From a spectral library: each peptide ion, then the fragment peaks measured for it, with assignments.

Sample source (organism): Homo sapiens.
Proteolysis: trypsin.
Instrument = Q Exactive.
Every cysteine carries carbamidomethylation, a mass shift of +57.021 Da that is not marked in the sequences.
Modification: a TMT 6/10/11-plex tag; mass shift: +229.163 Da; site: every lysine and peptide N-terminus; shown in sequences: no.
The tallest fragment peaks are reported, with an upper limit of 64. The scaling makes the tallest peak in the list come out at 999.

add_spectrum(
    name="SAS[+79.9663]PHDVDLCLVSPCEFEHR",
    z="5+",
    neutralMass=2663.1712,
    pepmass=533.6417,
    Mz=[110.071,115.086,116.016,133.043,157.097,159.112,167.081,175.119,185.092,185.164,187.107,213.159,230.095,230.170,235.118,246.126,248.180,252.145,258.090,263.662,290.080,295.151,312.177,317.202,332.191,345.196,346.189,350.144,367.709,381.179,387.132,395.177,403.702,412.707,416.269,439.184,441.219,444.265,452.691,453.237,457.260,475.269,487.710,501.744,502.221,510.750,519.756,528.304,531.226,554.313,559.738,564.240,567.292,584.847,588.287,601.803,616.279,650.790,699.317,717.329,753.395,877.359,974.411,1061.443],
    height=[458,131,201,594,191,103,81,419,76,161,102,79,157,127,140,115,150,71,200,382,88,93,470,80,336,99,239,78,73,155,95,131,873,90,71,100,94,209,403,145,877,101,488,85,142,999,130,119,118,136,860,184,78,107,337,91,130,114,70,351,163,509,189,111],
    annotation=["immonium H","","","immonium C(cam)","SP-CO internal","VS-CO internal","SP-H2O internal","y1","SP internal","LV-CO internal","VS internal","LV internal","PC-CO internal","tag ion","PH internal","","","","PC internal","","CE internal","y2-NH3","y2","b1","","","b5-H3PO4 2+","PHD internal","","","PCE internal","b5 2+","b6-H3PO4 2+","","","y6 2+","y3","","b6 2+","b7-H3PO4 2+","b3-H3PO4","","y7 2+","","b7 2+","b8-H3PO4 2+","","","y8 2+","b4-H3PO4","b8 2+","PHDVD internal","b9-H3PO4 2+","","y4","","b9 2+","","y5-H2O","y5","","y6","y7","y8"]
)
Assignment confidence: probable